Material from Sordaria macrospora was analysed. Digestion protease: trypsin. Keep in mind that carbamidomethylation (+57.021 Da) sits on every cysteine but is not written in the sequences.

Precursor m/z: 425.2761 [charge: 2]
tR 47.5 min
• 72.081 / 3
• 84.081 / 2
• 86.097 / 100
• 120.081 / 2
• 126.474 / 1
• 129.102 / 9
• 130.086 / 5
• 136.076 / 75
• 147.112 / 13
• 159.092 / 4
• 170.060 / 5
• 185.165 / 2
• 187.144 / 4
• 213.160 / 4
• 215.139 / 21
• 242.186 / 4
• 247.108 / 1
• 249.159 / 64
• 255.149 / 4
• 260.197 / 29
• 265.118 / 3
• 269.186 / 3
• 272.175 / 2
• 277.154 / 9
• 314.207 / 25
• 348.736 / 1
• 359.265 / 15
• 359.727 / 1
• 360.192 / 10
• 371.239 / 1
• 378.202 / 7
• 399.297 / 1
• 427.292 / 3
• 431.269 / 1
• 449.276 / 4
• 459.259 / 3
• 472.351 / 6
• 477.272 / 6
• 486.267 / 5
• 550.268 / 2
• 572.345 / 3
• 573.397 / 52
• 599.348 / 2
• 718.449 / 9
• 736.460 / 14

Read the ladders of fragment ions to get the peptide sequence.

The precursor ion (m/z 425.2761, charge 2+) has a neutral mass of 848.538 Da.

Take water plus a proton (19.018) as the start and read the y series from the C-terminus:
y1 147.112: +128.094 = K
y2 260.197: +113.085 = L/I
y3 359.265: +99.068 = V
y4 472.351: +113.086 = L/I
y5 573.397: +101.046 = T
y6 736.460: +163.063 = Y
MH+ minus the last y ion: 113.08 = L/I

b ions, from the N-terminus, starting at a proton (1.007):
b2 277.154: +276.147 = possibly L/I + Y (order not shown)
b3 378.202: +101.048 = T

The peptide assignment is LYTLVLK, for which the calculated mass is 848.537 Da. These steps cannot tell L from I.

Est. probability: 0.99
Annotated peaks: 147.112 is y1, 260.197 is y2, 359.265 is y3, 472.351 is y4, 573.397 is y5, 736.460 is y6, 277.154 is b2, 378.202 is b3, 129.102 is y1-H2O, 130.086 is y1-NH3, 242.186 is y2-H2O, 718.449 is y6-H2O, 359.727 is y6-H2O++, 360.192 is b3-H2O, 572.345 is b5-H2O, 249.159 is a2, 185.165 is int. LV-CO, 187.144 is int. TL-CO, 213.160 is int. LV, 215.139 is int. TL, 247.108 is int. YT-H2O, 265.118 is int. YT, 314.207 is int. TLV, 427.292 is int. TLVL, 477.272 is int. YTLV, 72.081 is immonium V, 84.081 is immonium K-NH3, 86.097 is immonium L/I, 136.076 is immonium Y